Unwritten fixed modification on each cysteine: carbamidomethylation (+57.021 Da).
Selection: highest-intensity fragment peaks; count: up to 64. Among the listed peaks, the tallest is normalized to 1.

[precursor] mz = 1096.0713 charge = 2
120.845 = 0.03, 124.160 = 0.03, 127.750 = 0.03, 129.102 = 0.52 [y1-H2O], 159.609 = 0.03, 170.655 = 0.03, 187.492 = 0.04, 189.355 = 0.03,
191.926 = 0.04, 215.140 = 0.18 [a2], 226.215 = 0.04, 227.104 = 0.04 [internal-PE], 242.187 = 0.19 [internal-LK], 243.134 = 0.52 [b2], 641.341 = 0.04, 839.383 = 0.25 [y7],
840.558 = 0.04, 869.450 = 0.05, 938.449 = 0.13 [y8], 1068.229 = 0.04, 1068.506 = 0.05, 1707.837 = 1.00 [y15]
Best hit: ELLKPELSTLEVSFDDVEK
Assignment confidence: 60%
Other candidates: other, 40%
Observed mass: 2190.128 Da

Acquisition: Organisms in this study: Spodoptera frugiperda and Trichoplusia ni. Sample details: strain: High Five; material: cells; extract: tryptic peptides, high pH reversed-phase prefractionated; method: MaxQuant Andromeda peak list, HCD FTMS. The sample was digested using trypsin. Fragment m/z values are singly charged equivalents where a charge could be assigned, and as recorded otherwise.